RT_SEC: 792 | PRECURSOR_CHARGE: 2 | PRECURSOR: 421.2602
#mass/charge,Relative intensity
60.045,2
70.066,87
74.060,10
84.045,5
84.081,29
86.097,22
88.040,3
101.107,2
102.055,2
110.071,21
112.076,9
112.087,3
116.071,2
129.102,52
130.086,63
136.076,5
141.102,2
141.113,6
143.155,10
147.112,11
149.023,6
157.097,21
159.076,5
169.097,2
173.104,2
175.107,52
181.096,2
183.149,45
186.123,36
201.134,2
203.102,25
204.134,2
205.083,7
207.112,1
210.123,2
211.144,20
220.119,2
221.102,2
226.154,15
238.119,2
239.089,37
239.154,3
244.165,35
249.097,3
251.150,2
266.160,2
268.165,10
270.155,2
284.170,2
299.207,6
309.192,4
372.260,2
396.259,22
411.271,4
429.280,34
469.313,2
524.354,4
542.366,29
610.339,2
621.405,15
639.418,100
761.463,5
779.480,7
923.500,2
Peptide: TTPLGKPK (prob. 99%)
Modified residues: none
Mass error: -1.3 ppm
Share of listed intensity explained: 76%
Cleavages seen: 6 of 7
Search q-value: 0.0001
Species: Schistosoma mansoni
Order taken from the database: none
Fragment ions: 147.112 = y1, 244.165 = y2, 372.260 = y3, 429.280 = y4, 542.366 = y5, 639.418 = y6, 203.102 = b2, 129.102 = y1-H2O, 130.086 = y1-NH3, 226.154 = y2-H2O, 411.271 = y4-H2O, 74.060 = a1, 175.107 = a2, 183.149 = int PL-CO, 186.123 = int GK, 211.144 = int PL, 268.165 = int PLG, 299.207 = int LGK, 396.259 = int PLGK, 70.066 = P immonium, 84.081 = K-NH3 immonium, 86.097 = L/I immonium, 101.107 = K immonium

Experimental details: The sample was prepared from Schistosoma mansoni. Conditions of this sample: material: male head; time: adult, 45 days after mouse infection; sex: male. Proteins were cut into peptides with trypsin.